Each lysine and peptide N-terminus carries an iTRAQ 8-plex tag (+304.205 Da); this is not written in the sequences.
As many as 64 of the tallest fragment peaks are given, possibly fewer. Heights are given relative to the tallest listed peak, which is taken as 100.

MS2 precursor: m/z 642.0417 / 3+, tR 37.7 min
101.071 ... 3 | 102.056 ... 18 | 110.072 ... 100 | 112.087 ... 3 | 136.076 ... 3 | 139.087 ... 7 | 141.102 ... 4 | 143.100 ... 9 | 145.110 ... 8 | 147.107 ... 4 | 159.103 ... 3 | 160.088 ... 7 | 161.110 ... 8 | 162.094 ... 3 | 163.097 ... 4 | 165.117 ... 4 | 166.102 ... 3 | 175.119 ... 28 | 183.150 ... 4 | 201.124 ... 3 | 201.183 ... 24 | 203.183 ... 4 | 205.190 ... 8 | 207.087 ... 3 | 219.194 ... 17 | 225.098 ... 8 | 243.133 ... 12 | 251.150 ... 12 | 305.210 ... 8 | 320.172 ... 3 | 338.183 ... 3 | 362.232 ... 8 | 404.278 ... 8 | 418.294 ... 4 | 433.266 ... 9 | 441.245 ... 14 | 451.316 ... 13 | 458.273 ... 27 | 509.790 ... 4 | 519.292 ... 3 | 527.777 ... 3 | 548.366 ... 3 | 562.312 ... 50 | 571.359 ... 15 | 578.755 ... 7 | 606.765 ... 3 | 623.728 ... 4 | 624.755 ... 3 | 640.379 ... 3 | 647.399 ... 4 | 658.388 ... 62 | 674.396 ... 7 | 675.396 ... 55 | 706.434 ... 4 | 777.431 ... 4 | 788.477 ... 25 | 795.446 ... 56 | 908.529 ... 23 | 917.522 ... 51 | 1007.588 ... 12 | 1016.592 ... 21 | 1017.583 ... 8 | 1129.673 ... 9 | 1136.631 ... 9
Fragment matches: 110.072 -> immonium H | 658.388 -> y6 | 795.446 -> y7 | 675.396 -> b4 | 917.522 -> b6 | 562.312 -> b3 | 175.119 -> y1 | 458.273 -> y4 | 788.477 -> b5 | 908.529 -> y8 | 1016.592 -> b7 | 102.056 -> immonium E | 571.359 -> y5 | 441.245 -> y4-NH3 | 1007.588 -> y9 | 243.133 -> internal-EI | 251.150 -> internal-LH | 433.266 -> b2 | 1129.673 -> b8 | 1136.631 -> y10 | 225.098 -> internal-HS | 362.232 -> b1 | 305.210 -> tag ion | 777.431 -> y7-H2O | 647.399 -> a4 | 207.087 -> internal-HS-H2O | 112.087 -> immonium R-NH3 | 201.124 -> internal-SL | 640.379 -> y6-H2O | 338.183 -> internal-LHS | 320.172 -> internal-LHS-H2O
Candidate: GAEILEVLHSLPSVR 99%
Calculated mass: 1923.1096 Da
Intensity explained: 77%
Backbone bonds with an ion: 12 of 14
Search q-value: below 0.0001
Taxon: Acanthochromis polyacanthus
Neutral mass: 1923.103 Da

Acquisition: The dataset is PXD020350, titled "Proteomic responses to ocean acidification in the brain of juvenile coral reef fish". This sample is of Acanthochromis polyacanthus origin. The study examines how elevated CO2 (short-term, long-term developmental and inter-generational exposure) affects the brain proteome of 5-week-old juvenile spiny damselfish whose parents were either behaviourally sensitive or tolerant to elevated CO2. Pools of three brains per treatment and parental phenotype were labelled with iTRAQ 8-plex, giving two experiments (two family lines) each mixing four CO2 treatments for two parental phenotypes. Conditions of this sample: material: whole brain; time: juvenile, 5 weeks old; extract: protein, tryptic peptides, SCX fractionated; mixed channels: control and elevated CO2 (short-term, long-term, inter-generational) for sensitive and tolerant parental phenotypes. The digesting enzyme was trypsin. The data come from Q Exactive HF.